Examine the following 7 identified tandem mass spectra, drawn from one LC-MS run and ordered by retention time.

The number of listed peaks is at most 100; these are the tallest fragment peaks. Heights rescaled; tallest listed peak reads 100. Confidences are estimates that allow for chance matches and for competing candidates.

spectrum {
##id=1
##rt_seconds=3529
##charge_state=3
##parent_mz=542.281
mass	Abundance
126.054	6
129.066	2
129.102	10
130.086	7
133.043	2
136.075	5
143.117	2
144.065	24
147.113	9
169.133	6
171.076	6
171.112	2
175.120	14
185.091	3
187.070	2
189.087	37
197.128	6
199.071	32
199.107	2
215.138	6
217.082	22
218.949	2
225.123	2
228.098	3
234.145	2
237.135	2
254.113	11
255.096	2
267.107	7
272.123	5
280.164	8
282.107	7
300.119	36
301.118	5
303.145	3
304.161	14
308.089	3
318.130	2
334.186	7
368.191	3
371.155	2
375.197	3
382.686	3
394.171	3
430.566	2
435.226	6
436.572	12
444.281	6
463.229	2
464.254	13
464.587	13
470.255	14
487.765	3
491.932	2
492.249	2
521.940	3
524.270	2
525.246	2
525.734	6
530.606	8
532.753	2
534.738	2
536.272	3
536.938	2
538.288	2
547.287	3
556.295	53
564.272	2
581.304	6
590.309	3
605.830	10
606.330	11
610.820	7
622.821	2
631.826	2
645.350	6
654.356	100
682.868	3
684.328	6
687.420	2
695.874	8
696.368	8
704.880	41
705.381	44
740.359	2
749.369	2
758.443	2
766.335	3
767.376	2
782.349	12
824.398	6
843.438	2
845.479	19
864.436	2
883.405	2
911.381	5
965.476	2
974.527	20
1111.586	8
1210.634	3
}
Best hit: DTTPVHESASRPLSK
Probability correct: 99%
Calculated mass: 1623.8216 Da | Cleavages seen: 11 of 14 | Measured neutral mass: 1623.821 Da | Order taken from the database: D1-T2, S10-R11, P12-L13
Ion assignments: 129.102 is y1-H2O, 130.086 is y1-NH3, 147.113 is y1, 169.133 is int. PV-CO, 171.112 is int. TP-CO, 189.087 is a2, 197.128 is int. PV, 199.071 is b2-H2O, 199.107 is int. TP, 217.082 is b2, 234.145 is y2, 237.135 is int. VH, 267.107 is int. HE, 300.119 is b3-H2O, 318.130 is b3, 334.186 is int. PVH, 436.572 is y12³⁺, 444.281 is y4, 463.229 is int. PVHE, 470.255 is y13³⁺, 487.765 is y9²⁺, 536.272 is precursor-H2O³⁺, 547.287 is y10-H2O²⁺, 556.295 is y10²⁺, 605.830 is y11²⁺, 606.330 is y11²⁺ iso1, 645.350 is y12-H2O²⁺, 654.356 is y12²⁺, 687.420 is y6, 695.874 is y13-H2O²⁺, 696.368 is y13-NH3²⁺, 704.880 is y13²⁺, 705.381 is y13²⁺ iso1, 758.443 is y7, 845.479 is y8, 974.527 is y9, 1111.586 is y10

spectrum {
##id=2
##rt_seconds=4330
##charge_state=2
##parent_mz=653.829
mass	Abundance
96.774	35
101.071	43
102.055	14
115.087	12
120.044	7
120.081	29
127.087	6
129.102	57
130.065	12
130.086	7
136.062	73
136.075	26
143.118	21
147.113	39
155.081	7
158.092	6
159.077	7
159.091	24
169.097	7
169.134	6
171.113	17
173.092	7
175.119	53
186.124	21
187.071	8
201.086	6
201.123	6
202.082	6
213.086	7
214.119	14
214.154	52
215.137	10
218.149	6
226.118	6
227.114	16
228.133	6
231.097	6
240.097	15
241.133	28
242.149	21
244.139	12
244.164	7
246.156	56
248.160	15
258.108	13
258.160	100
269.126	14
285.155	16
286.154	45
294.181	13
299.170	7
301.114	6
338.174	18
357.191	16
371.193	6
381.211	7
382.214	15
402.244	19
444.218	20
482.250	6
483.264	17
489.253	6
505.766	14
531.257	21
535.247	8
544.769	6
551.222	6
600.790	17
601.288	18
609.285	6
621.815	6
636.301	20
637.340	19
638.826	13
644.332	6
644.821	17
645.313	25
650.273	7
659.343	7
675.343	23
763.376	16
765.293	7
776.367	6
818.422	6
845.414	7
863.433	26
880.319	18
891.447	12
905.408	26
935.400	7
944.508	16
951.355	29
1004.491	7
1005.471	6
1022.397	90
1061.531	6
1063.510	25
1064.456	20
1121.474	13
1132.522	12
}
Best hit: SRAEGFGAEVQR
Probability correct: 99%
Calculated mass: 1305.6426 Da | Cleavages seen: 6 of 11 | Measured neutral mass: 1305.643 Da | Order taken from the database: S1-R2, A3-E4, G5-F6, G7-A8, V10-Q11
Ion assignments: 101.071 is immonium Q, 102.055 is immonium E, 120.081 is immonium F, 158.092 is y1-NH3, 175.119 is y1, 227.114 is b2-NH3, 240.097 is int. AEG-H2O, 244.139 is b2, 258.108 is int. AEG, 286.154 is y2-NH3, 402.244 is y3, 444.218 is b4, 644.821 is precursor-H2O²⁺, 645.313 is precursor-NH3²⁺, 659.343 is y6, 776.367 is b8, 845.414 is y8-H2O, 863.433 is y8, 905.408 is b9, 1063.510 is y10, 1132.522 is b11

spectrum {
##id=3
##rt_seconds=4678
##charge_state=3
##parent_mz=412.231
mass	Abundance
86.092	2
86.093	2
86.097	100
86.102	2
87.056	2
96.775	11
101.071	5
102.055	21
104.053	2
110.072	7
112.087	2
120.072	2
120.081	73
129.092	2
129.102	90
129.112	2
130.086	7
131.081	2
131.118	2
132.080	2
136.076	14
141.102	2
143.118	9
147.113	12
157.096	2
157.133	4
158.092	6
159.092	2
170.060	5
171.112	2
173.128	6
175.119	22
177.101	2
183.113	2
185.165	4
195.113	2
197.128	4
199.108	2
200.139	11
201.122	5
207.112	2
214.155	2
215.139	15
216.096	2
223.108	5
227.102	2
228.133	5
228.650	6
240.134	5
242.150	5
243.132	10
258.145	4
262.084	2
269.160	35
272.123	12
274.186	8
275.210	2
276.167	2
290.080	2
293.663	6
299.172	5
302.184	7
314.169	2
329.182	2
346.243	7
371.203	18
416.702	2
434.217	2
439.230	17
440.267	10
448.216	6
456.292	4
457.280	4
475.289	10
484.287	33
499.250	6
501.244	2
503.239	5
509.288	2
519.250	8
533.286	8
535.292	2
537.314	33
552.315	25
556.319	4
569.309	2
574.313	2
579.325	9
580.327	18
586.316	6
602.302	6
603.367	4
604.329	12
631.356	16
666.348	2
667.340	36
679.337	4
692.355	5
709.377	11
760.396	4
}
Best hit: VRDLFEEAKK
Probability correct: 99%
Calculated mass: 1233.6717 Da | Cleavages seen: 7 of 9 | Measured neutral mass: 1233.671 Da | Order taken from the database: V1-D3
Ion assignments: 86.097 is immonium L/I, 102.055 is immonium E, 112.087 is immonium R-NH3, 120.081 is b2-NH3²⁺, 129.102 is y1-H2O, 129.112 is immonium R, 130.086 is y1-NH3, 147.113 is y1, 177.101 is b3-H2O²⁺, 275.210 is y2, 293.663 is y5-H2O²⁺, 329.182 is int. EAK, 346.243 is y3, 371.203 is b3, 456.292 is a4, 457.280 is y4-H2O, 475.289 is y4, 484.287 is b4, 586.316 is y5-H2O, 604.329 is y5, 631.356 is b5, 760.396 is b6

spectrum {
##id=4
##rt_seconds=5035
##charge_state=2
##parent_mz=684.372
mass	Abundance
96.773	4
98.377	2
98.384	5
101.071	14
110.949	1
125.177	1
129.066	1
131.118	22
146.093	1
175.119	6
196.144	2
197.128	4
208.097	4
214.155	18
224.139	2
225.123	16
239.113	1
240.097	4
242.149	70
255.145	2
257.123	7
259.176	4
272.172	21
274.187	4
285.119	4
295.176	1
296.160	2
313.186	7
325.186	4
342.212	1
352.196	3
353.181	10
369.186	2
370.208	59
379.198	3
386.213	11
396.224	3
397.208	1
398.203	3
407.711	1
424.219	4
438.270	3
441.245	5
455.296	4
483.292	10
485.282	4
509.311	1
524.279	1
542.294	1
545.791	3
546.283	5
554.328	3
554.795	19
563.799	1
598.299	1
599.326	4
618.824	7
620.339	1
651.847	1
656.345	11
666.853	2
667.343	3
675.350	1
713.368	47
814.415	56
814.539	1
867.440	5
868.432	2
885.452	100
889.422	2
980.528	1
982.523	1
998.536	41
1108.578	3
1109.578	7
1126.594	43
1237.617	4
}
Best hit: LQQIATGGNVNPR
Probability correct: 99%
Calculated mass: 1366.7317 Da | Cleavages seen: 11 of 12 | Measured neutral mass: 1366.729 Da | Order taken from the database: L1-Q2
Ion assignments: 101.071 is immonium Q, 175.119 is y1, 214.155 is a2, 224.139 is b2-H2O, 225.123 is b2-NH3, 242.149 is b2, 255.145 is y2-NH3, 257.123 is int. QQ, 272.172 is y2, 313.186 is int. QIA, 342.212 is a3, 352.196 is b3-H2O, 353.181 is b3-NH3, 369.186 is y3-NH3, 370.208 is b3, 386.213 is y3, 407.711 is y8²⁺, 441.245 is int. QQIA, 455.296 is a4, 483.292 is b4, 485.282 is y4, 554.328 is b5, 554.795 is y11-H2O²⁺, 563.799 is y11²⁺, 599.326 is y5, 618.824 is y12-H2O²⁺, 656.345 is y6, 713.368 is y7, 814.415 is y8, 867.440 is y9-H2O, 868.432 is y9-NH3, 885.452 is y9, 980.528 is y10-H2O, 982.523 is b10, 998.536 is y10, 1108.578 is y11-H2O, 1109.578 is y11-NH3, 1126.594 is y11, 1237.617 is y12-NH3

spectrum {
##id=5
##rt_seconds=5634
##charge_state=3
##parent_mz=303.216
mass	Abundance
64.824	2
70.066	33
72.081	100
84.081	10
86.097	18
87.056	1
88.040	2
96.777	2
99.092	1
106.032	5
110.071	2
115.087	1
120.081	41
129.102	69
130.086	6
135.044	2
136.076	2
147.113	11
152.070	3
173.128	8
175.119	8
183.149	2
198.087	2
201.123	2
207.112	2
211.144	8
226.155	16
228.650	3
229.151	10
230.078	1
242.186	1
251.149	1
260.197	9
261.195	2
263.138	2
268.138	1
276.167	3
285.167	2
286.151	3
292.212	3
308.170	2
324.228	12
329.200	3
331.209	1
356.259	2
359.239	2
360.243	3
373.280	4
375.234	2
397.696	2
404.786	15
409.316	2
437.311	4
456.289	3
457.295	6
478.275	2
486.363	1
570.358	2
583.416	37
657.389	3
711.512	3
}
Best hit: VPKPLILK
Probability correct: 99%
Calculated mass: 906.6266 Da | Cleavages seen: 7 of 7 | Measured neutral mass: 906.626 Da | Order taken from the database: none
Ion assignments: 70.066 is immonium P, 72.081 is immonium V, 84.081 is immonium K-NH3, 86.097 is immonium L/I, 129.102 is y1-H2O, 130.086 is y1-NH3, 147.113 is y1, 183.149 is int. PL-CO, 211.144 is int. PL, 226.155 is int. PK, 242.186 is y2-H2O, 260.197 is y2, 292.212 is y5²⁺, 324.228 is int. PLI, 356.259 is y6²⁺, 373.280 is y3, 404.786 is y7²⁺, 437.311 is int. PLIL, 486.363 is y4, 583.416 is y5, 711.512 is y6

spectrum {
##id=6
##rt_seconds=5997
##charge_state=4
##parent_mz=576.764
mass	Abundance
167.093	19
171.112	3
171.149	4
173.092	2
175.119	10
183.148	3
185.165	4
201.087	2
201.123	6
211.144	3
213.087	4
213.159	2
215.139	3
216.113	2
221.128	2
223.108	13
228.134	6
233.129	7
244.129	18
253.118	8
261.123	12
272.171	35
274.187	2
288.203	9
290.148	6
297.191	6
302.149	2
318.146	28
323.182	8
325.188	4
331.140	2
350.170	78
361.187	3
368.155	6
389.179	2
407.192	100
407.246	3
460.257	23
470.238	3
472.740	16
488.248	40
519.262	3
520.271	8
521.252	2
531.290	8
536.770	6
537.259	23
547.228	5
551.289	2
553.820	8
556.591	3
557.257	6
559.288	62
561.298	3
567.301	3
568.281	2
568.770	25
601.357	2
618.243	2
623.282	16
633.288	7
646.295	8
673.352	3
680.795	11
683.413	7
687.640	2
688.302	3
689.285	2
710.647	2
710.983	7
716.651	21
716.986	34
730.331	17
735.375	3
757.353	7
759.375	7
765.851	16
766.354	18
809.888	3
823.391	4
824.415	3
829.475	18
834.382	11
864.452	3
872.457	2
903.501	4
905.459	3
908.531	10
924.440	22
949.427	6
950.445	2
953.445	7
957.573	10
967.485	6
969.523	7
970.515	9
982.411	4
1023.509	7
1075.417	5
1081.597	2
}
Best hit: GVSYTEHAVDGDEPGRDAMAAR
Probability correct: 99%
Calculated mass: 2303.0237 Da | Cleavages seen: 11 of 21 | Measured neutral mass: 2303.027 Da | Order taken from the database: G1-V2, T5-E6, V9-D10, G11-D12, P14-D17, A18-A21
Ion assignments: 175.119 is y1, 244.129 is b3, 350.170 is int. VSY, 368.155 is int. TEH, 389.179 is b4-H2O, 407.192 is b4, 472.740 is y9²⁺, 519.262 is y5, 537.259 is y10²⁺, 556.591 is y16³⁺, 623.282 is y12²⁺, 633.288 is y18³⁺, 680.795 is b13²⁺, 687.640 is y19³⁺, 710.647 is b21³⁺, 716.651 is y20³⁺, 716.986 is y20³⁺ iso1, 730.331 is y14²⁺, 765.851 is y15²⁺, 766.354 is y15²⁺ iso1, 834.382 is y16²⁺, 949.427 is y18²⁺

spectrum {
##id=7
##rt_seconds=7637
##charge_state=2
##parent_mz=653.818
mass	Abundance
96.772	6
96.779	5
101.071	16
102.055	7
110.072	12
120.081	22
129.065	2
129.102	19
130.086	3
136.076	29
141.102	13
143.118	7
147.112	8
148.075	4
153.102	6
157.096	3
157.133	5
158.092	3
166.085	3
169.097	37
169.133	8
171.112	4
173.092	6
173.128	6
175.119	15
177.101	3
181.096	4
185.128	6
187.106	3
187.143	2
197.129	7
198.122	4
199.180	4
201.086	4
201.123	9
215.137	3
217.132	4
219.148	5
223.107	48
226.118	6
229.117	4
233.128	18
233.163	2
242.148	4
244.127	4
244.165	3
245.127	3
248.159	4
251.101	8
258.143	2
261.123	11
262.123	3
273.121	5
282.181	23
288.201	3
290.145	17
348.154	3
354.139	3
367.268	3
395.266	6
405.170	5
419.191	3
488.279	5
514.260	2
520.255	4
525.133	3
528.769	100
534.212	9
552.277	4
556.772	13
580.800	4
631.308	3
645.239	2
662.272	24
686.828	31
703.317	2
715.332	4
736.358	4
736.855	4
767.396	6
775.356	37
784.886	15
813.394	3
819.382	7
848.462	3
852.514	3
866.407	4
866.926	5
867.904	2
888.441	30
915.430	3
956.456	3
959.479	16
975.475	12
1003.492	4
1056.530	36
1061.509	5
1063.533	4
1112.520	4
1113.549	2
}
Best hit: SYPALLQEDDR
Probability correct: 99%
Calculated mass: 1305.6201 Da | Cleavages seen: 9 of 10 | Measured neutral mass: 1305.621 Da | Order taken from the database: S1-Y2
Ion assignments: 101.071 is immonium Q, 102.055 is immonium E, 136.076 is immonium Y, 141.102 is int. PA-CO, 157.133 is int. AL-CO, 158.092 is y1-NH3, 169.097 is int. PA, 175.119 is y1, 185.128 is int. AL, 223.107 is a2, 233.128 is int. YP-CO, 242.148 is int. LQ, 251.101 is b2, 261.123 is int. YP, 273.121 is y2-NH3, 282.181 is int. PAL, 290.145 is y2, 348.154 is b3, 395.266 is int. PALL, 405.170 is y3, 419.191 is b4, 514.260 is b5-H2O, 520.255 is y9-NH3²⁺, 528.769 is y9²⁺, 534.212 is y4, 645.239 is y5-NH3, 662.272 is y5, 775.356 is y6, 888.441 is y7, 959.479 is y8, 1056.530 is y9

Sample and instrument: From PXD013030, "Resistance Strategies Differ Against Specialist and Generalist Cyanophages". The study examines how naturally resistant marine Synechococcus cyanobacteria resist infection by specialist and generalist cyanophages, and whether resistance acts outside the cell (blocking entry) or inside it (arrest during infection). Proteomics was run on cyanobacterial cultures infected with cyanophages, plus an uninfected culture. Conditions of this sample: organism: Synechococcus; treatment: cyanophage infection. Protein digestion was performed with trypsin. Spectra were acquired by HCD fragmentation; the instrument was Q Exactive.